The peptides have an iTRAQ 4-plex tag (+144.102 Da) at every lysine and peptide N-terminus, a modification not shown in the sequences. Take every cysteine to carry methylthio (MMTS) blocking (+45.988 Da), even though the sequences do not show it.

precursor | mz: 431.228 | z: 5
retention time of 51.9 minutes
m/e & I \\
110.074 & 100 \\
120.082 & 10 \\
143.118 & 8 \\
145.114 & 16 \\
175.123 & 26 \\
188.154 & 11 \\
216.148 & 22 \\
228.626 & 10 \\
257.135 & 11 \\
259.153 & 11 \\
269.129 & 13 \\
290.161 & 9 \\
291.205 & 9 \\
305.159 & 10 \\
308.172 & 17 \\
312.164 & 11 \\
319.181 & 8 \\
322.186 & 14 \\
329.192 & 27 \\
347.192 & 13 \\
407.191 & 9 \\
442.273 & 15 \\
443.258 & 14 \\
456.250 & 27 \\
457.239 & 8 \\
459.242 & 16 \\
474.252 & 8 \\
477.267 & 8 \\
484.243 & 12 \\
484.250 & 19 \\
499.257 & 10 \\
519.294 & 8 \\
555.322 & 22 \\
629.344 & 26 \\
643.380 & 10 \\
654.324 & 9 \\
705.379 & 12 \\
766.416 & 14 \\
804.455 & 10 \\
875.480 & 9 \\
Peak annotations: 322.19 -> y(2); 459.24 -> y(3); 629.34 -> y(5); 766.42 -> y(6); 216.15 -> b(1); 347.19 -> b(2); 484.24 -> b(3); 305.16 -> y(2)-NH3; 188.15 -> a(1); 456.25 -> a(3); 308.17 -> int. HAV; 499.26 -> int. LDRN; 110.07 -> imm(H); 120.08 -> imm(F)
Call: AMHAVLDRNPHHGIHFR [probable, 90%]
Modifications: only the fixed ones
Molecular formula: C92[13C]3H146N33[15N]O22S
Calculated mass: 2151.1143 Da
Intensity explained: 49%
Protein: Ribulose bisphosphate carboxylase large chain 2 (cbbL2, B7JA24)
Species: Acidithiobacillus ferrooxidans

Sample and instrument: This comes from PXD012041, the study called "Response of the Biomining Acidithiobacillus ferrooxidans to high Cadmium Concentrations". Sample organism: Acidithiobacillus ferrooxidans ATCC 53993. The sample: strain: ATCC 53993; material: cells; itraq mix: control (114), adapted to 100 mM CdSO4 (115), 60 min shock in 75 mM CdSO4 (116). Proteins were cut into peptides with trypsin. The mass spectrometer was TripleTOF 5600.